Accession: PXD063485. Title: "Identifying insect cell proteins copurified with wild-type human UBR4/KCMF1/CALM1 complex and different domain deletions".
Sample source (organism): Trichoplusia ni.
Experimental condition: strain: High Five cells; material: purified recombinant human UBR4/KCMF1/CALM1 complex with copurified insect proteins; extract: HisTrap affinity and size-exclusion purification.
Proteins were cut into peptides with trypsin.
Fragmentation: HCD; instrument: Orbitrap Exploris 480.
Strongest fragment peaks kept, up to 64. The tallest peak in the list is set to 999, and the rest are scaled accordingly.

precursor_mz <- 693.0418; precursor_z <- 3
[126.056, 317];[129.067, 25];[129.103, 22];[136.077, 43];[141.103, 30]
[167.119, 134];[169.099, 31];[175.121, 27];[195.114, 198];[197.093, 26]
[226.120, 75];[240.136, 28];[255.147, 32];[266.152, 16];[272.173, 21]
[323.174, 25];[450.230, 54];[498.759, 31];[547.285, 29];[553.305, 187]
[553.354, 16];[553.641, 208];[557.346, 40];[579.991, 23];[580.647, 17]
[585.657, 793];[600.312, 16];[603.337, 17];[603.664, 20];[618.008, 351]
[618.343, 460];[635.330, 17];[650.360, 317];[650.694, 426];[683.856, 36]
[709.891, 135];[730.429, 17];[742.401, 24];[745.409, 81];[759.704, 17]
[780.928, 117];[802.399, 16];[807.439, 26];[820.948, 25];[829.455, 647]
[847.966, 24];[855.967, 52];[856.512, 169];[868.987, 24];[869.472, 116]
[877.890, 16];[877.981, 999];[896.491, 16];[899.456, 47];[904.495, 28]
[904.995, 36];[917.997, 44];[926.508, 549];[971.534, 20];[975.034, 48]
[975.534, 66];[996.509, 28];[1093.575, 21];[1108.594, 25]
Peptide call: GAPPPPAAPGRHDWLALTPR (99%)
Error: +0.9 ppm
Share of listed intensity explained: 70%
Bond coverage: 13 of 19
Source protein: Metastasis-associated protein MTA3 (LOC113504993, A0A7E5WRR6)
Position in protein: 621-640
Species: Trichoplusia ni
Neutral mass: 2076.104 Da
Order not fixed by the main ion series: G1-A2, P9-R11, W14-L15, A16-T18
Assignments:
129.067 → b2+
141.103 → internal AP-CO
167.119 → internal PP-CO
169.099 → internal AP
175.121 → y1+
195.114 → internal PP
226.120 → b3+
240.136 → internal PAA
255.147 → y2-NH3+
266.152 → internal APP
272.173 → y2+
323.174 → b4+
557.346 → y5+
618.008 → y17+++
618.343 → y17+++ 13C
650.360 → y18+++
650.694 → y18+++ 13C
709.891 → y12++
745.409 → y13++
780.928 → y14++
820.948 → y15-NH3++
829.455 → y15++
856.512 → y7+
869.472 → y16-NH3++
877.981 → y16++
917.997 → y17-NH3++
926.508 → y17++
971.534 → y8+
975.034 → y18++
975.534 → y18++ 13C
1108.594 → y9+